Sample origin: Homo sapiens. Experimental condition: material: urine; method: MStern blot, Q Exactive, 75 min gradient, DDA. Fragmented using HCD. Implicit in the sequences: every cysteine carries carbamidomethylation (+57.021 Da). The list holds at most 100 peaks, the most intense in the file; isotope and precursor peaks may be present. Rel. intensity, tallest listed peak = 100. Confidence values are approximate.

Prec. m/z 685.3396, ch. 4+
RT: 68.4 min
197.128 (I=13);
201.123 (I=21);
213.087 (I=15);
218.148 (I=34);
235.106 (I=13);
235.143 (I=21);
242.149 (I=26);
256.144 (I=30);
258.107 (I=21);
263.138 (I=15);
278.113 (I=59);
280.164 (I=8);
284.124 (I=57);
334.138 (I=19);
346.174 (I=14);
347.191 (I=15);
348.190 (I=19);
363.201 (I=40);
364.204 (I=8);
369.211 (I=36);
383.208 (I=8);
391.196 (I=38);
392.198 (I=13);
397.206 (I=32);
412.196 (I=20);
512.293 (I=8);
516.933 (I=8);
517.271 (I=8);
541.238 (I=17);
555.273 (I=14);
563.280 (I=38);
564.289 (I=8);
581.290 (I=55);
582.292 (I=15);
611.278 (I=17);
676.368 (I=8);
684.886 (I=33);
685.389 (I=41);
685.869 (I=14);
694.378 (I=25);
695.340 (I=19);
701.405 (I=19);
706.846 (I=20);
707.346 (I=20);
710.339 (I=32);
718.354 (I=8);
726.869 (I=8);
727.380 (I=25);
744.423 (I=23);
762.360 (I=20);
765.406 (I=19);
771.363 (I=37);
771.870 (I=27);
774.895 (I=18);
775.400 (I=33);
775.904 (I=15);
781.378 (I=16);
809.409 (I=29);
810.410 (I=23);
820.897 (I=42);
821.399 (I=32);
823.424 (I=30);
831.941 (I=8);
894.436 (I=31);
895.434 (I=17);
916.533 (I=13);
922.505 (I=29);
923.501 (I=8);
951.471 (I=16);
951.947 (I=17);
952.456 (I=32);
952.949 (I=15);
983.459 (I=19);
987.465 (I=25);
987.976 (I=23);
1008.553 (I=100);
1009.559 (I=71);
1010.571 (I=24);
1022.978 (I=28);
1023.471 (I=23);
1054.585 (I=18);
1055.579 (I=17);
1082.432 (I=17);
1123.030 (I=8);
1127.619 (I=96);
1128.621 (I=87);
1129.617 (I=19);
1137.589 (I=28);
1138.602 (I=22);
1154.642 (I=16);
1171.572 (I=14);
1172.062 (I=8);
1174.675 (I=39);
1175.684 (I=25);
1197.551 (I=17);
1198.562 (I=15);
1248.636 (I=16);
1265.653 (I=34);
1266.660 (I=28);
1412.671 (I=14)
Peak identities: 284.12: b3, 581.29: b6, 820.90: y14²⁺, 563.28: b6-H2O, 771.36: y13²⁺, 369.21: a4, 218.15: y2, 821.40: y14²⁺+i, 397.21: b4, 952.46: y16²⁺+i, 894.44: y15²⁺, 823.42: y7, 1022.98: y18²⁺, 771.87: y13²⁺+i, 694.38: b7, 987.47: y17²⁺, 1023.47: y18²⁺+i, 987.98: y17²⁺+i, 258.11: internal-AAD, 201.12: y2-NH3, 706.85: y12²⁺, 707.35: y12²⁺+i, 762.36: y13-H2O²⁺, 983.46: y8, 765.41: b8, 334.14: internal-ADF, 695.34: y6, 951.95: y16²⁺, 1197.55: y10, 951.47: b10, 781.38: y21³⁺, 952.95: y16²⁺+2i, 582.29: b6+i, 1198.56: y10+i, 347.19: y3, 1171.57: y21²⁺, 555.27: internal-PSLAAD, 1412.67: y12, 1123.03: y20²⁺, 676.37: b7-H2O
Peptide: PADLPSLAADFVESKDVCKNYAEAK
Confidence: near certain
Also possible: none
Precursor mass error: +0.9 ppm
Matched intensity: 39%
Backbone bonds with an ion: 17 of 24
Protein match: Albumin (ALB, P02768)
Residues: 323-347
Residues the ladder does not order: P1-D3, S14-K15, D16-V17, N20-A22, A24-K25
Probably mixed in: GGYILPWQEPALNTHLSR (3+), giving 278.11: b3, 391.20: b4, 512.29: y4, 727.38: y6, 1008.55: y9, 1137.59: y10, 1265.65: y11